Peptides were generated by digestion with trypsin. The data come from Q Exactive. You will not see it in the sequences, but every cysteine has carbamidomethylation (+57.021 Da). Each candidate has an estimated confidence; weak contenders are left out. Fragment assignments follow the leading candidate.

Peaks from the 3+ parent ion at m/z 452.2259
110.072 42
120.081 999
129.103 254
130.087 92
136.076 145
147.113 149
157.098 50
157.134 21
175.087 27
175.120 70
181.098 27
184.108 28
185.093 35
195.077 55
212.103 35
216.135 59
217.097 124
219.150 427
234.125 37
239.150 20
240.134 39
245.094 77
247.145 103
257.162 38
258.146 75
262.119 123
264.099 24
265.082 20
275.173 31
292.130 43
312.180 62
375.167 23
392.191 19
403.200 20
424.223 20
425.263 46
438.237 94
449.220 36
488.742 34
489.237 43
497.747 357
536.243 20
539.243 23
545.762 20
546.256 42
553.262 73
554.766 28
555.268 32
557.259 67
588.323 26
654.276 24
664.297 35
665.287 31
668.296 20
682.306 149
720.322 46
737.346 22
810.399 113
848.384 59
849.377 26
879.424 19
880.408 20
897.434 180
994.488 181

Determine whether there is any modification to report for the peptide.
None.

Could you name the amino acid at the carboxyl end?
K (lysine).

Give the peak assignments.
  120.081 imm F
  129.103 y1-H2O
  130.087 y1-NH3
  136.076 imm Y
  147.113 y1
  157.098 internal PS-CO
  184.108 internal NP-CO
  185.093 internal PS
  212.103 internal NP
  216.135 internal SK
  219.150 a2
  234.125 internal FN-CO
  247.145 b2
  257.162 y2-H2O
  258.146 y2-NH3
  262.119 internal FN
  275.173 y2
  292.130 internal YQ
  438.237 y3
  449.220 y7++
  488.742 y8-H2O++
  489.237 y8-NH3++
  497.747 y8++
  545.762 y9-H2O++
  546.256 y9-NH3++
  553.262 y4
  554.766 y9++
  555.268 y9++ isotope
  557.259 internal PSKED
  664.297 y5-H2O
  665.287 y5-NH3
  682.306 y5
  720.322 internal PSKEDY
  810.399 y6
  879.424 y7-H2O
  880.408 y7-NH3
  897.434 y7
  994.488 y8

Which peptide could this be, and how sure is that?
1. VFNPSKEDYQK, probability 99%